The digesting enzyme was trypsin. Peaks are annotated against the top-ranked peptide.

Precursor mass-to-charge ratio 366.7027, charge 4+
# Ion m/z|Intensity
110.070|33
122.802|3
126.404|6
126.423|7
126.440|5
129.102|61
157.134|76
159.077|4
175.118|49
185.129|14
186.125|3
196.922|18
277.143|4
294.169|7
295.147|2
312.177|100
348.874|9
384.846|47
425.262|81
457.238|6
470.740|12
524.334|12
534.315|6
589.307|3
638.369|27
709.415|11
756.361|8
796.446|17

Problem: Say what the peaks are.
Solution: y1 +R = 175.118 | y2 +H = 312.177 | y3 +L = 425.262 | y4 +V = 524.334 | y5 +N = 638.369 | y6 +A = 709.415 | y7 +S = 796.446 | b2 +AL = 185.129 | b9^2 = 470.740 | y2-H2O = 294.169 | y2-NH3 = 295.147 | a2 = 157.134 | int SA = 159.077 | imm H = 110.070

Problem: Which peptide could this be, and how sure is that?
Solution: ALKAM[Oxidation]HSANVLHR
Confidence: almost certain
Alternatives: none in contention